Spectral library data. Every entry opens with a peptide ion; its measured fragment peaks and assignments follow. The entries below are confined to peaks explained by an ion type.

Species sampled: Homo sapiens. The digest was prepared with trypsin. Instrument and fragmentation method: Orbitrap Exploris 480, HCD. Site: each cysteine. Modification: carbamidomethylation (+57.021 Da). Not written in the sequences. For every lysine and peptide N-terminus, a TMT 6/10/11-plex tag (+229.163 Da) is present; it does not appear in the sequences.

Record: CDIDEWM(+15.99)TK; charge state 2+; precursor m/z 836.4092
(230.170 100) "cleaved tag"
(362.207 7) "a1"
(376.275 37) "y1"
(390.201 13) "b1"
(477.324 16) "y2"
(505.228 54) "b2"
(560.362 15) "y3-CH4SO"
(733.343 38) "b4"
(804.407 13) "precursor-CH4SO 2+"
(862.382 22) "b5"
(875.480 11) "y5-CH4SO"
(990.508 8) "y6-CH4SO"
(1020.469 19) "a6"
(1048.466 10) "b6"
(1131.494 8) "b7-CH4SO"
Estimated probability: 99%